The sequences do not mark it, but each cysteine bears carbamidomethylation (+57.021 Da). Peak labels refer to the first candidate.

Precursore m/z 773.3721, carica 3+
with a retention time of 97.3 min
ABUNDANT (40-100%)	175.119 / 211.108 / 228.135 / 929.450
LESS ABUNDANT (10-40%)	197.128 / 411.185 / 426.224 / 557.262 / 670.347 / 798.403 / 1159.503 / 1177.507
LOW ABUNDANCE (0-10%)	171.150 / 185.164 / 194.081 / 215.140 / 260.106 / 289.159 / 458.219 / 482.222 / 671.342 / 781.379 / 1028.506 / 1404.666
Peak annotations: 175.119 = y1 +R, 289.159 = y3 +GG, 426.224 = y4 +H, 557.262 = y5 +M, 670.347 = y6 +L, 798.403 = y7 +Q, 929.450 = y8 +M, 1028.506 = y9 +V, 411.185 = b4, 482.222 = b5 +A, 1177.507 = b12, 781.379 = y7-17, 1159.503 = b12-18, 197.128 = a2, 215.140 = internal TI, 260.106 = internal MQ
Top candidate: (-17.03)-QIADAVHDEGGTIVMQLMHGGR, probability 99%
Modifications: cyclisation to pyroglutamate on the N-terminus | Matched intensity: 62% | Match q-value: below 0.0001 | Order not fixed by the main ion series: Q1-D4, V6-T12

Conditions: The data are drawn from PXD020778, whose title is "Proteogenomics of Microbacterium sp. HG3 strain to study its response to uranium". Organism: Microbacterium sp. Recorded for this sample: strain: HG3. Digestion enzyme: trypsin. The peptides were measured on Q Exactive HF.